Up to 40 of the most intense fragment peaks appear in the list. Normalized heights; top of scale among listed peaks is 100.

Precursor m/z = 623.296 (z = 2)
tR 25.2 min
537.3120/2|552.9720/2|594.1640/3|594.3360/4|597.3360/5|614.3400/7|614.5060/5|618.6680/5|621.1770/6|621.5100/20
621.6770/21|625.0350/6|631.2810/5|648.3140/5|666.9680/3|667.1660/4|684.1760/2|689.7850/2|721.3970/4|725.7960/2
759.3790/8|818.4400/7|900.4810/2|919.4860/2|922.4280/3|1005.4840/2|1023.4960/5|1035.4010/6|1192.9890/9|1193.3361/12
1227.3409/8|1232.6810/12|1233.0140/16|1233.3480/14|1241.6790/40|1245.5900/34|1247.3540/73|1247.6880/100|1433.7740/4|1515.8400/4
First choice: RECEIKYTGF (0.90)
Formula: C55H84N14O17S | Calculated monoisotopic mass: 1244.5860 Da | Matched intensity: 12% | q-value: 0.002 | Species: Homo sapiens | Observed mass: 1244.577 Da | Order not shown by the fragments: R1-I5, G9-F10
Labelled peaks: 631.2810 b5, 759.3790 b6, 922.4280 b7, 1023.4960 b8, 1005.4840 b8-H2O, 1245.5900 parent

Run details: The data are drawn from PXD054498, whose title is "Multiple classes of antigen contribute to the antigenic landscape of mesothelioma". Species: Homo sapiens. Recorded for this sample: material: pleural effusion cells; clinical group: epithelioid malignant pleural mesothelioma; extract: HLA class I peptides (W6/32 immunoprecipitation). Proteolytic digestion was not part of the sample preparation. Data acquired on Bruker Daltonics timsTOF series.